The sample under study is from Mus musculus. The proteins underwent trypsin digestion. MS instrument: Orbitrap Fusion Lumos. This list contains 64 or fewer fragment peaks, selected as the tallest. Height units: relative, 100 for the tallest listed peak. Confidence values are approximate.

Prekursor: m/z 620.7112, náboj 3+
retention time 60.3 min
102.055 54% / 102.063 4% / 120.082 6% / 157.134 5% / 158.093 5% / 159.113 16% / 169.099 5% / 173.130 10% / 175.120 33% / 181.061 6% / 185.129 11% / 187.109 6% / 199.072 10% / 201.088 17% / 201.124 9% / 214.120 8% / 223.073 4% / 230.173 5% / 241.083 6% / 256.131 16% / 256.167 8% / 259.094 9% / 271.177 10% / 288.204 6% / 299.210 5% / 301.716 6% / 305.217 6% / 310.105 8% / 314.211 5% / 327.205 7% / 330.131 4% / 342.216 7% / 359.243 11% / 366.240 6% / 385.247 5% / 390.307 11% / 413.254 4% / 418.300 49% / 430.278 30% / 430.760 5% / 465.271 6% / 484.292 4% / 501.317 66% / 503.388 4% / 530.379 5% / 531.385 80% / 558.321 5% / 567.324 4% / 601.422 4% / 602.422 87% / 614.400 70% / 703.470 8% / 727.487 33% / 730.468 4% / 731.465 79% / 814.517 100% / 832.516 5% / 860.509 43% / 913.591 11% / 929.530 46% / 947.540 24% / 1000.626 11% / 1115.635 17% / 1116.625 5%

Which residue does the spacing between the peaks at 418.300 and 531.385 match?
The gap amounts to 113.085; the matching residue is leucine or isoleucine (L/I) at residue mass 113.084.

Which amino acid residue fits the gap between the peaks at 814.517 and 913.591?
It works out to 99.074, which fits valine (V) (residue mass 99.068).

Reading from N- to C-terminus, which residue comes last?
Arginine (R).

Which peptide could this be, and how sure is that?
[TMTpro]-LIAEESVSLLAAALR, confident

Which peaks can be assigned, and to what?
y1 175.120, y2 288.204, y3 359.243, y4 430.278, y5 501.317, y6 614.400, y7 727.487, y8 814.517, y9 913.591, y10 1000.626, b1 418.300, b2 531.385, b3 602.422, b4 731.465, b5 860.509, b6 947.540, y1-NH3 158.093, y2-NH3 271.177, y3-NH3 342.216, y4-NH3 413.254, y5-NH3 484.292, b6-H2O 929.530, b8-H2O 1115.635, a1 390.307, a2 503.388, a4 703.470, a5 832.516, internal-IA-CO 157.134, internal-SV-CO 159.113, internal-SV-H2O 169.099, internal-SL-CO 173.130, internal-IA 185.129, internal-SV 187.109, internal-AE 201.088, internal-SL 201.124, internal-AAA 214.120, internal-EE-H2O 241.083, internal-LAA 256.167, internal-EE 259.094, internal-SLL 314.211, internal-LAAA 327.205, internal-AEE 330.131, internal-SLLA 385.247, Imm-E 102.055, cleaved tag 305.217

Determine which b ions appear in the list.
b1, b2, b3, b4, b5 and b6.

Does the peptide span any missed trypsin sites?
No missed cleavages.

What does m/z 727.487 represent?
The peak at m/z 727.487 belongs to y7, i.e. the last 7 residues (LLAAALR), charge 1+.

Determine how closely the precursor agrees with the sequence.
Expected m/z 620.7090; deviation +3.5 ppm.